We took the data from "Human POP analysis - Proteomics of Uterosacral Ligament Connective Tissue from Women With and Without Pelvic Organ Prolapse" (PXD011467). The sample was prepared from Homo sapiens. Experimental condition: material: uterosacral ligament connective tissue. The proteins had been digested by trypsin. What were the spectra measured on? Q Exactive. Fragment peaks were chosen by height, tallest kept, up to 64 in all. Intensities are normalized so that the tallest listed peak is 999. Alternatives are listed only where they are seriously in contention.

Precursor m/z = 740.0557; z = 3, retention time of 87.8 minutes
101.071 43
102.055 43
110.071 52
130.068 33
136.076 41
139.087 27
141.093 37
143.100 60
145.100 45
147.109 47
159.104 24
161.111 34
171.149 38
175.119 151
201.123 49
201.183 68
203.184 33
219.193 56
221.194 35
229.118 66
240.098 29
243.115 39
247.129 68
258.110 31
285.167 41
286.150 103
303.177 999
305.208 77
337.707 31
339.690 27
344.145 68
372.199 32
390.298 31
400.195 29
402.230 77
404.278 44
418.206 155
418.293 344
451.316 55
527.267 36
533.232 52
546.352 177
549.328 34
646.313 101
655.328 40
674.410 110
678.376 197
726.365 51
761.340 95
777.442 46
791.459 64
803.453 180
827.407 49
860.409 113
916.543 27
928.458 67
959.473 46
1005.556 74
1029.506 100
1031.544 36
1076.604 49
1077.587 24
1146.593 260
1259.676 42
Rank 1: [+304.2054]-LQQELDDLVVDLDN[+0.9840]QR
Confidence in the match: 99%
Lower-ranked matches: none found
Modifications: an iTRAQ 8-plex tag on the N-terminus and deamidation on N14; Formula: C87[13C]7H156N25[15N]O35; Precursor mass error: +1.0 ppm; Intensity explained: 63%; Backbone bonds with an ion: 14 of 15; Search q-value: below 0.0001; Protein: Myosin-11 (MYH11, P35749); Position in protein: 1425-1440; Neutral mass: 2217.145 Da
Ions assigned: imm Q 101.071, imm E 102.055, y1 175.119, internal LD-CO 201.123, internal LD 229.118, y4-H2O++ 258.110, y2-H2O 285.167, y2-NH3 286.150, y2 303.177, internal LDD 344.145, a1 390.298, y3-H2O 400.195, y3 418.206, b1 418.293, y4 533.232, b2 546.352, y5 646.313, b3 674.410, y6 761.340, b4 803.453, y7 860.409, b5 916.543, y8 959.473, b7 1146.593, b8 1259.676